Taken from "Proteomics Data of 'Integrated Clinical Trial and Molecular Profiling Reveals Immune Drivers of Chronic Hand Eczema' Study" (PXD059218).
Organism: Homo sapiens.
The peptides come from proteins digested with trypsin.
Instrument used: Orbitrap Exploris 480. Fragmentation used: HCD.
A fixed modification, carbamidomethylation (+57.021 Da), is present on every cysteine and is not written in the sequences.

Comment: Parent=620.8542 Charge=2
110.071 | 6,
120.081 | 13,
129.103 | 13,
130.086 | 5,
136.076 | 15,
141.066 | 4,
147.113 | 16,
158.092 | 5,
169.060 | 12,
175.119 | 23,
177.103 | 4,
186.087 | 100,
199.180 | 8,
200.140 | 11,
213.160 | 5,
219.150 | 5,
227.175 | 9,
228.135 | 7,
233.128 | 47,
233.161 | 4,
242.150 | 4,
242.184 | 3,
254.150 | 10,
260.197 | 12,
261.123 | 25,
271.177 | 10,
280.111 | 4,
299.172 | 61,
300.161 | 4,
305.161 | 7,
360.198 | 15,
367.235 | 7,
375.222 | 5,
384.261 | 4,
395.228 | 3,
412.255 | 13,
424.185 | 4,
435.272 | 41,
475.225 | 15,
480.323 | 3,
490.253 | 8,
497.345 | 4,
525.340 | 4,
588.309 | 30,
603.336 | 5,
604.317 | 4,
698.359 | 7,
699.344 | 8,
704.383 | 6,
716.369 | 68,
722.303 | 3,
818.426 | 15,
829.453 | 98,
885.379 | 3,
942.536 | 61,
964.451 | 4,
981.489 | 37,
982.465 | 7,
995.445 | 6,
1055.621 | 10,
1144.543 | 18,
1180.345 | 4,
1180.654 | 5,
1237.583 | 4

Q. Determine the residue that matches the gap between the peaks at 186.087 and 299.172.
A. Peak-to-peak difference 113.085; matches leucine or isoleucine (L/I), residue mass 113.084.

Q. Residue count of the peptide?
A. It contains 11 residues.

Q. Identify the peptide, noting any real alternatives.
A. ANILLQIDNAR
Conf.: secure, 99%

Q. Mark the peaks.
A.
a(2): 158.092
b(2)-NH3: 169.060
y(1): 175.119
b(2): 186.087
int(IL-CO): 199.180
int(NI-CO): 200.140
int(IL): 227.175
int(NI): 228.135
int(LQ): 242.150
a(3): 271.177
b(3): 299.172
y(3): 360.198
a(4): 384.261
b(4)-NH3: 395.228
b(4): 412.255
y(4): 475.225
a(5): 497.345
b(5): 525.340
y(5): 588.309
y(6)-H2O: 698.359
y(6)-NH3: 699.344
y(6): 716.369
y(7): 829.453
y(8): 942.536
y(9): 1055.621

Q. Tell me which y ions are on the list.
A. y1, y3, y4, y5, y6, y7, y8 and y9.

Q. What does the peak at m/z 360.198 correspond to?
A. The signal at m/z 360.198 is annotated y(3): the last 3 residues (NAR), charge 1+.

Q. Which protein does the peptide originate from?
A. Keratin, type I cytoskeletal 17 (KRT17, Q04695), residues 153 to 163; number of other genes with the same peptide: 1.

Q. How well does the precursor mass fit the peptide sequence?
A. The m/z calculates to 620.8540, so the error is +0.3 ppm.